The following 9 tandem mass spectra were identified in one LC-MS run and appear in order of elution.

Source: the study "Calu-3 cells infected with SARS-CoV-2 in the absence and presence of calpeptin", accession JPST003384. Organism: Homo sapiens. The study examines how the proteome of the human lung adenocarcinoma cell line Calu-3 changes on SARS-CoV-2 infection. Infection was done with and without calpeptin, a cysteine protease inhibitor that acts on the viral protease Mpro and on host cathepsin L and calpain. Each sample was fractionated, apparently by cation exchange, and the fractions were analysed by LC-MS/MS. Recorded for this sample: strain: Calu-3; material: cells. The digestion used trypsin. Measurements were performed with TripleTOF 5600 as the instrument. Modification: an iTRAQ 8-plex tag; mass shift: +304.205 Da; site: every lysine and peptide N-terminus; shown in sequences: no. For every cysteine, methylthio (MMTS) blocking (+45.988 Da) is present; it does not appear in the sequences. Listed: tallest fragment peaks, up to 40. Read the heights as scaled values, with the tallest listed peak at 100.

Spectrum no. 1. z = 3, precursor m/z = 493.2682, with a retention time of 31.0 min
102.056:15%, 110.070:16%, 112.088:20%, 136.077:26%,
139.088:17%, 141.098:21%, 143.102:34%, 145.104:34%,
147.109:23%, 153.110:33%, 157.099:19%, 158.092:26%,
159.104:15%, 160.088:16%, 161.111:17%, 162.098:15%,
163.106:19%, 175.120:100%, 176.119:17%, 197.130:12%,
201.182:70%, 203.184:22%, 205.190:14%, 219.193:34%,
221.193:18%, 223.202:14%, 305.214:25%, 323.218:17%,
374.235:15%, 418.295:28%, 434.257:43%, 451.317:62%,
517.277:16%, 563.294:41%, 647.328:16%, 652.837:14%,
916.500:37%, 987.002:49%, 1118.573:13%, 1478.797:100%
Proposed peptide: EELRELNDR
Posterior probability: 99%
Not ruled out: none
Peak labels: 175.120 is y1, 517.277 is y4, 434.257 is b1, 563.294 is b2, 158.092 is y1-NH3, 102.056 is imm. E, 112.088 is imm. R-NH3, 305.214 is cleaved tag

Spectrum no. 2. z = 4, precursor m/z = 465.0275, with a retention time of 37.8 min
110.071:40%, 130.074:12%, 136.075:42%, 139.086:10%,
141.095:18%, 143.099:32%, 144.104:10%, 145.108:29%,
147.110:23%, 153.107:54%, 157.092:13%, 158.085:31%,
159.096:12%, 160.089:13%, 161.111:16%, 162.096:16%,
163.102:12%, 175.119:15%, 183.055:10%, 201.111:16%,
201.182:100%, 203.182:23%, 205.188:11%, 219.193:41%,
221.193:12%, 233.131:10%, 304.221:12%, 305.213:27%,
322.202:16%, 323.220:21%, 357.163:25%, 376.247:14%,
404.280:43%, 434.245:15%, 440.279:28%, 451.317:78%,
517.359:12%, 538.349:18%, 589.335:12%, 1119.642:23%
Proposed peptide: RTELSIDISSK
Posterior probability: 90%
Not ruled out: none
Peak labels: 451.317 is y1, 538.349 is y2, 1119.642 is b7, 305.213 is cleaved tag

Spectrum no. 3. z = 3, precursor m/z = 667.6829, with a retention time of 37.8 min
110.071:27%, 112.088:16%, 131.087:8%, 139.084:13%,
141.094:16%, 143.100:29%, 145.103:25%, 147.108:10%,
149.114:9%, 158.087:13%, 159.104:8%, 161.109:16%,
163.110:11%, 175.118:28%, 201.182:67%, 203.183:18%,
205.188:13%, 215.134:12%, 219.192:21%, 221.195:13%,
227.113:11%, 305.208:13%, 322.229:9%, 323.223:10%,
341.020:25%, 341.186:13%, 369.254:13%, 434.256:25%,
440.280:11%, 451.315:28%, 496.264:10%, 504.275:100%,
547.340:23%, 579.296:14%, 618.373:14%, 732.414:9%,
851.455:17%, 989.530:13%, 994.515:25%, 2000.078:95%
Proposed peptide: ELANFDPSRPGPPSGR
Posterior probability: 90%
Not ruled out: none
Peak labels: 175.118 is y1, 504.275 is y10^2, 434.256 is b1, 547.340 is b2, 618.373 is b3, 732.414 is b4, 994.515 is b6, 989.530 is y10-H2O, 112.088 is imm. R-NH3

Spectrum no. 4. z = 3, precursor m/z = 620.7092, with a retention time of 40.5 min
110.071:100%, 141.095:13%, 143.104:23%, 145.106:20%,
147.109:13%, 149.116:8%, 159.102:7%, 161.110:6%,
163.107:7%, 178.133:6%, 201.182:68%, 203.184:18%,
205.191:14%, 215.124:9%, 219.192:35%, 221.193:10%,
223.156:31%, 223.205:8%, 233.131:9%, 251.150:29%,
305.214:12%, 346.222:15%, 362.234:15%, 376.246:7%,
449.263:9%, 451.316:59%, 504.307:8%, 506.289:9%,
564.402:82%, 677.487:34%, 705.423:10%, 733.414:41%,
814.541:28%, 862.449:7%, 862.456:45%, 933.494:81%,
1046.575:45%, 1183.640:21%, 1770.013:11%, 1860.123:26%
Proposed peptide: GSGNLEAIHIIK
Posterior probability: 99%
Not ruled out: none
Peak labels: 451.316 is y1, 564.402 is y2, 677.487 is y3, 814.541 is y4, 362.234 is b1, 449.263 is b2, 506.289 is b3, 733.414 is b5, 862.456 is b6, 933.494 is b7, 1046.575 is b8, 1183.640 is b9, 705.423 is a5, 1860.123 is precursor, 223.156 is int(IH-CO), 251.150 is int(IH), 110.071 is imm. H, 305.214 is cleaved tag

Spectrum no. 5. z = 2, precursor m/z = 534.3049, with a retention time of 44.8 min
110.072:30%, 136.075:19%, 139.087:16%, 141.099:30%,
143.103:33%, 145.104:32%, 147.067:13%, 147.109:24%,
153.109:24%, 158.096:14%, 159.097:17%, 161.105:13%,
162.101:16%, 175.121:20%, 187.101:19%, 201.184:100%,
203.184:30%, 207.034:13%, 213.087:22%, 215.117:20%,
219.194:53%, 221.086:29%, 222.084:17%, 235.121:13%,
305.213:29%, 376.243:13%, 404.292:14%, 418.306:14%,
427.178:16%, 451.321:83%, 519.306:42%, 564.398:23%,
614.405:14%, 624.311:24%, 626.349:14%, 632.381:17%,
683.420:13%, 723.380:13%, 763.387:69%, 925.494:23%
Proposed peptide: CGLVIGR
Posterior probability: 90%
Not ruled out: none
Peak labels: 175.121 is y1, 614.405 is y6, 624.311 is b3, 723.380 is b4, 215.117 is y2-NH3, 305.213 is cleaved tag

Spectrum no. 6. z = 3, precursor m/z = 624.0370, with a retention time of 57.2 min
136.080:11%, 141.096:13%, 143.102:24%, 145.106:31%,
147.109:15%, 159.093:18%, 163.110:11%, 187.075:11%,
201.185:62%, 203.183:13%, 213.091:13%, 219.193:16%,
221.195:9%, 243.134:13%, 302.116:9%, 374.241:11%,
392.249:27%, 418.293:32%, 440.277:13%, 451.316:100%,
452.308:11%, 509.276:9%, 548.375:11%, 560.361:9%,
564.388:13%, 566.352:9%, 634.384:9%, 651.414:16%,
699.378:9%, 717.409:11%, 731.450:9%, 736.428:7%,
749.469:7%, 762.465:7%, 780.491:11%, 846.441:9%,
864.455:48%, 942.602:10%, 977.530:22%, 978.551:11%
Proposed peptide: SLETEILESLK
Posterior probability: 99%
Not ruled out: none
Peak labels: 451.316 is y1, 780.491 is y4, 392.249 is b1, 634.384 is b3, 864.455 is b5, 977.530 is b6, 762.465 is y4-H2O, 717.409 is b4-H2O, 846.441 is b5-H2O

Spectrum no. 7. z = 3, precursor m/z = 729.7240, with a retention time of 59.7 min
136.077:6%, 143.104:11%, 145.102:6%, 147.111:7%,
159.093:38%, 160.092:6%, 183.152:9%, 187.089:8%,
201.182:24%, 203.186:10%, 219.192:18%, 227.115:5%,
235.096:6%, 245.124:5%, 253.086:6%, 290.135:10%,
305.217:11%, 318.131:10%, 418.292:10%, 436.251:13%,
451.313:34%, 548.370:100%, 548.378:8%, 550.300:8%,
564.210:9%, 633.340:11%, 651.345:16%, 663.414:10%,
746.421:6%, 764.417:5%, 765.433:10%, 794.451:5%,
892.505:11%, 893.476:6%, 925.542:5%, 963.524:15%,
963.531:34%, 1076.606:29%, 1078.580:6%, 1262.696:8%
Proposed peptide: MNTLQAIWMMDPK
Posterior probability: 99%
Not ruled out: none
Peak labels: 451.313 is y1, 548.370 is y2, 794.451 is y4, 436.251 is b1, 550.300 is b2, 651.345 is b3, 764.417 is b4, 963.524 is b6, 1076.606 is b7, 1262.696 is b8, 633.340 is b3-H2O, 746.421 is b4-H2O, 159.093 is imm. W

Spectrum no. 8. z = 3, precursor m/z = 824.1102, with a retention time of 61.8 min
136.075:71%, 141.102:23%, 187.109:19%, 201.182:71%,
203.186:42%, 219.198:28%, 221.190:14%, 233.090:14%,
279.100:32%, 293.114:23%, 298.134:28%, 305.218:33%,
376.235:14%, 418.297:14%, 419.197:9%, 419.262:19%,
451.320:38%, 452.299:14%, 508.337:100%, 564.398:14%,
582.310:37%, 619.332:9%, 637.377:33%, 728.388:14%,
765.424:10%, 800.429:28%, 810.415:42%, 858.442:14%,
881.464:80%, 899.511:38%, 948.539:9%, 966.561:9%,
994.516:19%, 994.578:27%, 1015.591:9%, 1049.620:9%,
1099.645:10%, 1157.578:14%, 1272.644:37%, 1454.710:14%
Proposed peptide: NYLDAIYDVTVVYEGK
Posterior probability: 99%
Not ruled out: none
Peak labels: 451.320 is y1, 508.337 is y2, 637.377 is y3, 899.511 is y5, 1099.645 is y7, 419.262 is b1, 582.310 is b2, 810.415 is b4, 881.464 is b5, 1272.644 is b8, 293.114 is int(YE), 136.075 is imm. Y

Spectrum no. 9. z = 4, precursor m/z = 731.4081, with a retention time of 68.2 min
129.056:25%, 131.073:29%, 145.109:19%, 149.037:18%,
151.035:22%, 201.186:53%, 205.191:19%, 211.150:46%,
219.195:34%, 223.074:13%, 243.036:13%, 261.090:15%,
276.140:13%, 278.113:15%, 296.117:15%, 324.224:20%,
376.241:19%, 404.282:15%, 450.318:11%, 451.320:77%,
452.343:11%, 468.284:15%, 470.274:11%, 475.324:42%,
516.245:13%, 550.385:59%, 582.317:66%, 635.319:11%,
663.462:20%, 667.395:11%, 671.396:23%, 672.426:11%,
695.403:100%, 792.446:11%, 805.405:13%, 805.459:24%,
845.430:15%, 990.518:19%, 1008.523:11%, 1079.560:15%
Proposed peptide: YNLPESAPLIYNSFAQFLVK
Posterior probability: 90%
Not ruled out: none
Peak labels: 451.320 is y1, 550.385 is y2, 663.462 is y3, 468.284 is b1, 582.317 is b2, 695.403 is b3, 792.446 is b4, 1008.523 is b6, 1079.560 is b7, 990.518 is b6-H2O, 667.395 is a3, 278.113 is int(YN)